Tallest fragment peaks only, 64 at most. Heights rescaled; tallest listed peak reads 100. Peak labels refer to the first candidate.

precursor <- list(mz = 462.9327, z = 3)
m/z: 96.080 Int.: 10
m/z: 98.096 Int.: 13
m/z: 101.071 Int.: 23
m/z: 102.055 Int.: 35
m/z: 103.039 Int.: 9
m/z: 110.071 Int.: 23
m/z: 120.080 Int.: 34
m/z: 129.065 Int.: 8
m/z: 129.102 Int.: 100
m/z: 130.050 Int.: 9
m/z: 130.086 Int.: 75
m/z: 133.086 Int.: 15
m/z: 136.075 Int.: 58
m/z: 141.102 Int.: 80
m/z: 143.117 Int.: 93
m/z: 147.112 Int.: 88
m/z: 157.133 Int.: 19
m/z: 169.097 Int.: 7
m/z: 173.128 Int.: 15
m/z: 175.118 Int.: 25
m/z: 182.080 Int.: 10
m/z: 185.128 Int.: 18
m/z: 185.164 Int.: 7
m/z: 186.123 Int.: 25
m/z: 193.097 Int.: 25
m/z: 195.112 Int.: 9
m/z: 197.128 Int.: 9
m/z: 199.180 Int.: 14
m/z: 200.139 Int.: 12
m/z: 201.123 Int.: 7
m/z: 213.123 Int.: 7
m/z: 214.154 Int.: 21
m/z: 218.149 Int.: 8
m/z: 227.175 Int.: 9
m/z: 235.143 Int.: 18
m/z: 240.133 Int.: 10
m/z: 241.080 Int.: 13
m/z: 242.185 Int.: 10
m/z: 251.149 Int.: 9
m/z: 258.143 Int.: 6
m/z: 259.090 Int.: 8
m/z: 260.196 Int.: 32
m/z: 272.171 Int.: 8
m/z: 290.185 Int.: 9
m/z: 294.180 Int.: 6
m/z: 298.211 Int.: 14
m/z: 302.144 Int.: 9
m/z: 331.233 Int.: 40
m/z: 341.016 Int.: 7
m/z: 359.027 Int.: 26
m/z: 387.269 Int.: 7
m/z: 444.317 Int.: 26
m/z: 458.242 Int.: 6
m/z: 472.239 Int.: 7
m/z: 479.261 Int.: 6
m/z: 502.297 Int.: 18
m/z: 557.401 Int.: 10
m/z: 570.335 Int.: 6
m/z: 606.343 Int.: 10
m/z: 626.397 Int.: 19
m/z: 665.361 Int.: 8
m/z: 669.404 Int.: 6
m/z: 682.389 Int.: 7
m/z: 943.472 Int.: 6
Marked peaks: 147.112 [y1] | 260.196 [y2] | 331.233 [y3] | 444.317 [y4] | 557.401 [y5] | 186.123 [b1] | 943.472 [b7] | 472.239 [b7++] | 129.102 [y1-H2O] | 130.086 [y1-NH3] | 242.185 [y2-H2O] | 298.211 [LIA internal] | 102.055 [Imm-E]
ID: [+57.0215]-KKEEEELIALK, possible; alternatively K[+57.0215]KEEEELIALK, unlikely
The doubt is over which residue is modified.
Observed mass: 1385.776 Da

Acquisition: The digest was prepared with trypsin. Peptide fragmentation: HCD.